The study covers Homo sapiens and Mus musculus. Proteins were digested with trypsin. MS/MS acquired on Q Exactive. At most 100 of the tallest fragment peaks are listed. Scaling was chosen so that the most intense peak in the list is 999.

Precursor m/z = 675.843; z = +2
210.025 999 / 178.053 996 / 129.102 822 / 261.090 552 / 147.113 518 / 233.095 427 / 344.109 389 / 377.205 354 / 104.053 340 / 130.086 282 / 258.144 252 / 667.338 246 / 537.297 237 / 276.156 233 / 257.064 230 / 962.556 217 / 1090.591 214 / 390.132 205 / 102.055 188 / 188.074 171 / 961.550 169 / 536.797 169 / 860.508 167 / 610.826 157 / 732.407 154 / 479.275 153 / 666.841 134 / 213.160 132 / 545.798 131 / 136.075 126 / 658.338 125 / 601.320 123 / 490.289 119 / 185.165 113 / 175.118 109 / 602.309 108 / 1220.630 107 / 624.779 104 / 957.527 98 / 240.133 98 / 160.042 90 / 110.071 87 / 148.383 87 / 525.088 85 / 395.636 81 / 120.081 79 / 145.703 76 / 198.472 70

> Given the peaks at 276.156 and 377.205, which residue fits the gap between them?
For a gap of 101.049, the match is threonine (T), with residue mass 101.048.

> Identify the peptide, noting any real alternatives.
{"MEETKELITEK": "firm, 99%"}

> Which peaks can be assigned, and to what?
129.102 y(1)-18
261.090 b(2)
147.113 y(1)
233.095 a(2)
377.205 y(3)
104.053 imm(M)
130.086 y(1)-17
258.144 y(2)-18
667.338 prec-17^2+
537.297 y(9)-17^2+
276.156 y(2)
1090.591 y(9)
390.132 b(3)
102.055 imm(E)
961.550 y(8)
536.797 y(9)-18^2+
860.508 y(7)
732.407 y(6)
666.841 prec-18^2+
545.798 y(9)^2+
601.320 y(10)-18^2+
490.289 y(4)

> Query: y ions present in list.
y1, y2, y3, y4, y6, y7, y8 and y9.

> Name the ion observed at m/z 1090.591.
Peak m/z 1090.591 -> y(9): the last 9 residues (ETKELITEK), charge 1+.

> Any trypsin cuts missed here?
The enzyme failed to cut after K5, giving a count of 1.